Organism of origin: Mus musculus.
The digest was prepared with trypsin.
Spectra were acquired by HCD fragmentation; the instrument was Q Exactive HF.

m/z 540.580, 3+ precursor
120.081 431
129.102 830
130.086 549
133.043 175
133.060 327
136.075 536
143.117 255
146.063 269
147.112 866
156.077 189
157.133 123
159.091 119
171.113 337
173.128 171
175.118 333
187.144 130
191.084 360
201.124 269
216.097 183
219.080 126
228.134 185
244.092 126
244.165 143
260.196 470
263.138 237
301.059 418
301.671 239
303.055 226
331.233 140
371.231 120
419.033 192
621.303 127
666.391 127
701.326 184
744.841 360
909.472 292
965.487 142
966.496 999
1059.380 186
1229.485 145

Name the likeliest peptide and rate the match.
MSC[Carbamidomethyl]YFDRDDVALK
ID confidence: 99%

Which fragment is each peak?
147.112 (y1) | 129.102 (y1-H2O) | 130.086 (y1-NH3) | 136.075 (imm. Y) | 260.196 (y2) | 120.081 (imm. F) | 191.084 (a2) | 744.841 (y12++) | 701.326 (y11++) | 133.043 (imm. C(cam)) | 331.233 (y3) | 219.080 (b2)